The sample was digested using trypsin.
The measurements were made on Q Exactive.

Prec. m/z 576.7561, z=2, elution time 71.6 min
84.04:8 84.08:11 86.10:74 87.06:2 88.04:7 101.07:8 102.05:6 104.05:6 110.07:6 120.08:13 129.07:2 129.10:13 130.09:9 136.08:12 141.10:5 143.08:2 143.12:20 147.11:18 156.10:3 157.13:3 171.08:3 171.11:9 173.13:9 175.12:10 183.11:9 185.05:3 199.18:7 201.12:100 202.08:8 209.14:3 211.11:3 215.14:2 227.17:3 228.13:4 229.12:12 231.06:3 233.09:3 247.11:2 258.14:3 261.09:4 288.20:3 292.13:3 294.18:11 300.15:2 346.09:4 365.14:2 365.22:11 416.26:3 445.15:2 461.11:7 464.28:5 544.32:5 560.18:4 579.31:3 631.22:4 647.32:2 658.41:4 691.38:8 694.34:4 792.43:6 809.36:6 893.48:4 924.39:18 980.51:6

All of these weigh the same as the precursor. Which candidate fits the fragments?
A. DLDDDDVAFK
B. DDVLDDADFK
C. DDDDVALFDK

DLDDDDVAFK (A). The matched b and y ions number 9 for A, 3 for B and 6 for C.

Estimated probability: 0.99
Fragment ions: 147.11 is y1, 294.18 is y2, 365.22 is y3, 464.28 is y4, 579.31 is y5, 694.34 is y6, 809.36 is y7, 924.39 is y8, 229.12 is b2, 129.10 is y1-H2O, 130.09 is y1-NH3, 211.11 is b2-H2O, 88.04 is a1, 201.12 is a2, 143.12 is internal-VA-CO, 171.11 is internal-VA, 231.06 is internal-DD, 346.09 is internal-DDD, 445.15 is internal-DDDV, 461.11 is internal-DDDD, 84.08 is Imm-K-NH3, 86.10 is Imm-L/I, 120.08 is Imm-F